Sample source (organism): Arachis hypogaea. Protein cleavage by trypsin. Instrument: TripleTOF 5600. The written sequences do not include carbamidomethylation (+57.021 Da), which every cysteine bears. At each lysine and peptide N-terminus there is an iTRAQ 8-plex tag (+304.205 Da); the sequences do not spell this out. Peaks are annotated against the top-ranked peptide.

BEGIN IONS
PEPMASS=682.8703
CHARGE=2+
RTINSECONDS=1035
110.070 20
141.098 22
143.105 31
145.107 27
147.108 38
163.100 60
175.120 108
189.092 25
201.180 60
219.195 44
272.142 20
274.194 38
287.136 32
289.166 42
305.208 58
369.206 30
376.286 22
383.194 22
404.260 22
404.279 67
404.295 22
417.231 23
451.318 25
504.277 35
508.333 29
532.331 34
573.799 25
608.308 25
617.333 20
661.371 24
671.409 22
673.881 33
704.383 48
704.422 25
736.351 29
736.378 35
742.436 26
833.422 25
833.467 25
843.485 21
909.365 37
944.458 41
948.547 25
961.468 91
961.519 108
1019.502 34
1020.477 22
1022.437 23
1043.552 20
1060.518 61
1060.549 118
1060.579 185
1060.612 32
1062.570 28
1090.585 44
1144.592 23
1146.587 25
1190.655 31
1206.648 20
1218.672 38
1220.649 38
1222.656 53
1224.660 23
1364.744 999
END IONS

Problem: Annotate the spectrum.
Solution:
ion	m/z
y1	175.120
y4	504.277
y6	704.383
y7	833.422
b1	404.279
b2	532.331
b3	661.371
b6	948.547
b8	1190.655
y2-17	287.136
y8-17	944.458
b5-18	843.485
a1	376.286
prec-18^2+	673.881

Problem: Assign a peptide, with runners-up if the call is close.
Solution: VQESLSLER, probability 99%

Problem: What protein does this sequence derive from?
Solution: Glycylpeptide N-tetradecanoyltransferase (Ahy_A09g046049, A0A445BNR8), residues 52 to 60 (not unique: other genes encoding it, 2).

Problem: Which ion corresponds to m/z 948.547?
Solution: m/z 948.547 is b6: the first 6 residues (VQESLS), charge 1+.

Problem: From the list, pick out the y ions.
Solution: y1, y4, y6 and y7.

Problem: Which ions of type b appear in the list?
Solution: b1, b2, b3, b6 and b8.